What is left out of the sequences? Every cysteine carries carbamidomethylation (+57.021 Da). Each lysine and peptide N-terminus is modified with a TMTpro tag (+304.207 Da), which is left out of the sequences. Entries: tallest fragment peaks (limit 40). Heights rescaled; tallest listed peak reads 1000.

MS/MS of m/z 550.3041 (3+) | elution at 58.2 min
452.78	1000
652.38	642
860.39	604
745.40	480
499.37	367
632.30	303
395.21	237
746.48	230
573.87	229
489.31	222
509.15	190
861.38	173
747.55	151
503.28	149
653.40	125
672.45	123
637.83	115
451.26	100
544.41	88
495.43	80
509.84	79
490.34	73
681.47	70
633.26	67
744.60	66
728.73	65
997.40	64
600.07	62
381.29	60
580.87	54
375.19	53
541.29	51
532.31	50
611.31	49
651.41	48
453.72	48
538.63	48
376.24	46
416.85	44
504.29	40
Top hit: AIYHDLEQSIR
Assignment confidence: 99%
Could also be: n/a
Elemental formula: C67[13C]7H118N18[15N]2O22
Calculated mass: 1647.8905 Da
Matched intensity: 83%
Bonds covered: 9 of 10
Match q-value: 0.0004
Order not shown by the fragments: I10-R11
Peak assignments: 375.19 y3, 376.24 b1, 395.21 b4^2+, 452.78 b5^2+, 489.31 b2, 490.34 b2 iso1, 499.37 y8^2+, 503.28 y4, 504.29 y4 iso1, 509.15 b6^2+, 544.41 prec-H2O^3+, 573.87 b7^2+, 580.87 y9^2+, 632.30 y5, 633.26 y5 iso1, 652.38 b3, 653.40 b3 iso1, 672.45 b9-H2O^2+, 681.47 b9^2+, 745.40 y6, 746.48 y6 iso1, 860.39 y7, 861.38 y7 iso1, 997.40 y8

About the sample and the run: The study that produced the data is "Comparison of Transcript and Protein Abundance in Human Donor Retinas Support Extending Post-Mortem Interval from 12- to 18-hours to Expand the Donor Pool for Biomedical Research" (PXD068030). Sample source (organism): Homo sapiens. Recorded for this sample: material: retina (macular punch inferior to fovea); mixed in multiplex: post-mortem interval 12 h and 18 h, 7 donors; fraction: high pH fraction 22% acetonitrile. Enzyme: trypsin. Instrument and fragmentation method: Orbitrap Eclipse, CID. Fragments were measured at unit resolution, so match them within 0.5 m/z.